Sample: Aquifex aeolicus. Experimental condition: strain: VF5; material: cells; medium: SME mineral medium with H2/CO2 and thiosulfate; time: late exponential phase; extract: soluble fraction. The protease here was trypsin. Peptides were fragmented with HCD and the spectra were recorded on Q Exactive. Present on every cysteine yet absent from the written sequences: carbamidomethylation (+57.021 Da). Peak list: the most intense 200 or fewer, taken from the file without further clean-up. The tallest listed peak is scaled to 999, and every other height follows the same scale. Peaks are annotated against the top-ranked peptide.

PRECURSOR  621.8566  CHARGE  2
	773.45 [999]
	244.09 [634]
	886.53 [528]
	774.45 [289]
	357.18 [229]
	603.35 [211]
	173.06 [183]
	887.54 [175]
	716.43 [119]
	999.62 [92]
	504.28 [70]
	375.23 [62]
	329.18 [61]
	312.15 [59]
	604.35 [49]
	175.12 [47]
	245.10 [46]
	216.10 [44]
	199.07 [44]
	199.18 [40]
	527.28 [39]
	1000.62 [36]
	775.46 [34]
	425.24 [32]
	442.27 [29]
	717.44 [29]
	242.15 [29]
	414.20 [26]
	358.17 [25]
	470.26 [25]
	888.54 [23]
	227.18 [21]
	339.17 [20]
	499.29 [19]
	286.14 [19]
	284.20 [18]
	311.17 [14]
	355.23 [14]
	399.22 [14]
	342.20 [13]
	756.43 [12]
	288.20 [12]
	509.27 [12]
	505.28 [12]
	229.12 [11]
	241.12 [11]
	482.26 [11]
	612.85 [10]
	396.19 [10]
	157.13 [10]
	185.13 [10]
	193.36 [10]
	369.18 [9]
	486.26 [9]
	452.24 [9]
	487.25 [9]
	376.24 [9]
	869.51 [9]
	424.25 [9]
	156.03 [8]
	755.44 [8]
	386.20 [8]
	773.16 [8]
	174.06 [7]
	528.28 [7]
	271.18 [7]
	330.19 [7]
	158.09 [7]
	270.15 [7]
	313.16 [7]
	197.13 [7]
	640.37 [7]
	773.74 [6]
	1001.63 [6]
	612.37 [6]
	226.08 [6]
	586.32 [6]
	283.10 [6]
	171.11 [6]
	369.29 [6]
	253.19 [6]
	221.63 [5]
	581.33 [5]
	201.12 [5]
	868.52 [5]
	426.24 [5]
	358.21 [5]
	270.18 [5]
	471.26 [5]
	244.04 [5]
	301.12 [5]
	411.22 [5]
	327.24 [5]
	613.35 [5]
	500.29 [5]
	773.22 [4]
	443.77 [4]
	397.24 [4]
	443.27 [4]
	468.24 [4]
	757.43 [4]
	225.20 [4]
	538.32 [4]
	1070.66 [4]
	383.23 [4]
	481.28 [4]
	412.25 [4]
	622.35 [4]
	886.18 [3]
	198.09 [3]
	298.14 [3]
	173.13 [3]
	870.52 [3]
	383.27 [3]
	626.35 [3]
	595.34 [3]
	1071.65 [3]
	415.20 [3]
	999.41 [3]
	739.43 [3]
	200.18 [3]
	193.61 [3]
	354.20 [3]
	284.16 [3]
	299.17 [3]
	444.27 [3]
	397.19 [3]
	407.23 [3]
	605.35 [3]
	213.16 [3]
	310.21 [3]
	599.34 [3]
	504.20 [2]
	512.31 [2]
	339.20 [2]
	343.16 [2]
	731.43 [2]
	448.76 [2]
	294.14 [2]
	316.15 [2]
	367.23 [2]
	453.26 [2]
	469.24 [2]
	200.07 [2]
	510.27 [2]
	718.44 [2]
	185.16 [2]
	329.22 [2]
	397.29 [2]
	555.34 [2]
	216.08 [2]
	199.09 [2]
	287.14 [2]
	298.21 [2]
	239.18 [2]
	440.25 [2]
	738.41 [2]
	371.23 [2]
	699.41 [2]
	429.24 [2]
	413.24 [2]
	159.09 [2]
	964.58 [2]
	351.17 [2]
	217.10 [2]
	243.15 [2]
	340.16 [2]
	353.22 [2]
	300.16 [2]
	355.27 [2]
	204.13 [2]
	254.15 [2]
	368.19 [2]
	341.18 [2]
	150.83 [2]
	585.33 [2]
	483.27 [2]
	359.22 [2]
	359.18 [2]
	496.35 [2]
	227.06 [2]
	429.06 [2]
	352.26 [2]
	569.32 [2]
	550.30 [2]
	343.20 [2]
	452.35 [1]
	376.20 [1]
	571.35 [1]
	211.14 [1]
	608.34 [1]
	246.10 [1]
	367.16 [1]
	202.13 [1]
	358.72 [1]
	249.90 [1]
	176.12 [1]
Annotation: 175.12 -> y1 | 288.20 -> y2 | 375.23 -> y3 | 504.28 -> y4 | 603.35 -> y5 | 716.43 -> y6 | 773.45 -> y7 | 886.53 -> y8 | 443.77 -> y8²⁺ | 999.62 -> y9 | 1070.66 -> y10 | 173.06 -> b2 | 244.09 -> b3 | 357.18 -> b4 | 470.26 -> b5 | 527.28 -> b6 | 640.37 -> b7 | 739.43 -> b8 | 158.09 -> y1-NH3 | 271.18 -> y2-NH3 | 486.26 -> y4-H2O | 487.25 -> y4-NH3 | 585.33 -> y5-H2O | 586.32 -> y5-NH3 | 699.41 -> y6-NH3 | 755.44 -> y7-H2O | 756.43 -> y7-NH3 | 868.52 -> y8-H2O | 869.51 -> y8-NH3 | 555.34 -> y11-H2O²⁺ | 226.08 -> b3-H2O | 339.17 -> b4-H2O | 509.27 -> b6-H2O | 216.10 -> a3 | 329.18 -> a4 | 442.27 -> a5 | 499.29 -> a6 | 612.37 -> a7 | 612.85 -> precursor-H2O²⁺ | 157.13 -> int(AL-CO) | 171.11 -> int(LG) | 173.13 -> int(SI-CO) | 185.13 -> int(AL) | 185.16 -> int(IV-CO) | 199.18 -> int(LL-CO) | 201.12 -> int(SI) | 213.16 -> int(IV) | 227.18 -> int(LL) | 229.12 -> int(VE) | 242.15 -> int(GAL) | 270.18 -> int(GIV) | 284.20 -> int(LLG) | 298.14 -> int(VES-H2O) | 298.21 -> int(ALL) | 316.15 -> int(VES) | 342.20 -> int(IVE) | 355.23 -> int(GALL) | 399.22 -> int(GIVE) | 429.24 -> int(IVES) | 174.06 -> b2+i | 176.12 -> y1+i | 200.18 -> int(LL-CO)+i | 202.13 -> int(SI)+i | 217.10 -> a3+i | 243.15 -> int(GAL)+i | 245.10 -> b3+i | 330.19 -> a4+i | 343.20 -> int(IVE)+i | 376.24 -> y3+i | 443.27 -> a5+i | 444.27 -> y8²⁺+i | 471.26 -> b5+i | 500.29 -> a6+i | 505.28 -> y4+i | 510.27 -> b6-H2O+i | 528.28 -> b6+i | 604.35 -> y5+i | 605.35 -> y5+2i | 613.35 -> precursor-H2O²⁺+i | 717.44 -> y6+i | 718.44 -> y6+2i | 757.43 -> y7-NH3+i | 774.45 -> y7+i | 775.46 -> y7+2i | 870.52 -> y8-NH3+i | 887.54 -> y8+i | 888.54 -> y8+2i | 1000.62 -> y9+i | 1001.63 -> y9+2i
Best match: DGALLGIVESIR 99%
Mods: none; Formula: C54H95N15O18; Precursor mass error: +0.6 ppm; Matched intensity: 89%; Cleavages seen: 10 of 11; Protein match: 5-methylthioadenosine/S-adenosylhomocysteine deaminase (mtaD, O66851); Taxon: Aquifex aeolicus; Neutral mass: 1241.699 Da